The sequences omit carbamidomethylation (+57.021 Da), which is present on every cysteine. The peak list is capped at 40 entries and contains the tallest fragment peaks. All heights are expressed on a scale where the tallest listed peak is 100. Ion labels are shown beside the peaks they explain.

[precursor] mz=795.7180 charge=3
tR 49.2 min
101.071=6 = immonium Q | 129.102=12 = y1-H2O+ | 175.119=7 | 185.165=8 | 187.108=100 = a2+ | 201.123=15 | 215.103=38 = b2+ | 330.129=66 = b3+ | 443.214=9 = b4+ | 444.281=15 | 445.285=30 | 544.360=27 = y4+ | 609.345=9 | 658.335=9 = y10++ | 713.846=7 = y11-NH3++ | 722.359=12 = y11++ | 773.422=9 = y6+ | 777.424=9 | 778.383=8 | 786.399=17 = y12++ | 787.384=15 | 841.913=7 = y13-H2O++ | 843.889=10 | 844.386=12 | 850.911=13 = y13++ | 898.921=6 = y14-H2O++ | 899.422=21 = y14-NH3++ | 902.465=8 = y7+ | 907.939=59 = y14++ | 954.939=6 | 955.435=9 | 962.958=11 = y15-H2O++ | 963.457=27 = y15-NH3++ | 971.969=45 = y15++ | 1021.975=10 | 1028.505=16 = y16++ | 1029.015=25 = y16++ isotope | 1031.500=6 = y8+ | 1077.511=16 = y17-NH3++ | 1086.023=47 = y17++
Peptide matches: {"DVDLQNEQQRQEENDQLRK": 0.99}
Modified residues: none | Elemental formula: C95H157N33O39 | Error: +0.2 ppm | Bond coverage: 12 of 18 | Protein match: SH3 domain-containing protein (DPMN_194384, A0A9D3XYY4) | Precursor neutral mass: 2384.132 Da | Order not shown by the fragments: D1-V2, R10-Q11, N14-D15, Q16-K19

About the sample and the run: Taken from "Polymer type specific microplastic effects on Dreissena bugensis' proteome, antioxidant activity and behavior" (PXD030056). The specimen is from Dreissena rostriformis bugensis. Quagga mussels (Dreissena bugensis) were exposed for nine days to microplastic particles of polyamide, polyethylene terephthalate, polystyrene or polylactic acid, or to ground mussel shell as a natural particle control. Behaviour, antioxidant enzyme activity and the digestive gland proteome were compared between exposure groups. Peptides were produced with trypsin as the protease. The experiment used Q Exactive HF-X as its mass spectrometer.